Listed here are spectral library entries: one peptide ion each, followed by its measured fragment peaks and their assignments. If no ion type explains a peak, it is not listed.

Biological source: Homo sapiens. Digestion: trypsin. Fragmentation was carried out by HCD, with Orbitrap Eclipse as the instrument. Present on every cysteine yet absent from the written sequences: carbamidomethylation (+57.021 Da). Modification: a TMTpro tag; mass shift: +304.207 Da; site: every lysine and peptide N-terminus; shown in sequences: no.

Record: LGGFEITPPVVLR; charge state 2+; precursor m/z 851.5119
120.080 -> 0.178 imm. F;
175.118 -> 0.626 y1;
197.127 -> 0.143 PV internal;
271.175 -> 0.095 y2-NH3;
288.202 -> 0.100 y2;
294.180 -> 0.262 PPV internal;
305.213 -> 0.504 whole tag;
390.302 -> 0.473 a1;
393.248 -> 0.422 PPVV internal;
418.297 -> 0.789 b1;
475.318 -> 0.142 b2;
506.332 -> 0.174 PPVVL internal;
532.340 -> 0.144 b3;
583.391 -> 0.092 y5;
651.414 -> 0.132 a4;
663.417 -> 0.520 y6-NH3;
679.408 -> 0.182 b4;
680.443 -> 0.862 y6;
781.491 -> 0.213 y7;
808.450 -> 0.642 b5;
894.574 -> 0.453 y8;
921.535 -> 0.360 b6;
1004.572 -> 0.160 b7-H2O;
1022.580 -> 0.457 b7;
1023.617 -> 0.137 y9;
1170.682 -> 0.146 y10;
1227.706 -> 0.303 y11;
1284.726 -> 1.000 y12
Estimated confidence: very strong

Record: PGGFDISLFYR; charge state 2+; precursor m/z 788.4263
120.080 -> 0.102 imm. F;
136.075 -> 0.101 imm. Y;
158.091 -> 0.068 y1-NH3;
175.118 -> 0.306 y1;
305.213 -> 0.155 whole tag;
321.154 -> 0.132 y2-NH3;
338.180 -> 0.055 y2;
459.286 -> 0.057 b2;
468.222 -> 0.084 y3-NH3;
485.248 -> 0.085 y3;
516.308 -> 0.071 b3;
663.377 -> 0.062 b4;
685.363 -> 0.130 y5;
778.403 -> 0.386 b5;
798.448 -> 1.000 y6;
891.484 -> 0.097 b6;
896.446 -> 0.066 y7-NH3;
960.506 -> 0.112 b7-H2O;
978.517 -> 0.157 b7;
1060.546 -> 0.072 y8;
1073.592 -> 0.065 b8-H2O;
1091.601 -> 0.100 b8;
1117.565 -> 0.085 y9;
1174.583 -> 0.117 y10;
1238.666 -> 0.081 b9
Estimated confidence: very strong

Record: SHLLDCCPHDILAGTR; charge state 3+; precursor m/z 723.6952
175.118 -> 1.000 y1;
265.155 -> 0.247 b2++;
305.213 -> 0.528 whole tag;
321.697 -> 0.342 b3++;
392.245 -> 0.242 b1;
435.753 -> 0.521 b5++;
441.742 -> 0.224 y8++;
529.304 -> 0.521 b2;
630.391 -> 0.440 y6;
642.387 -> 0.237 b3;
745.418 -> 0.486 y7;
770.351 -> 0.232 b10++;
870.497 -> 0.177 b5;
882.476 -> 0.228 y8;
979.528 -> 0.777 y9;
1139.556 -> 0.184 y10;
1299.587 -> 0.228 y11;
1414.615 -> 0.219 y12
Estimated confidence: very strong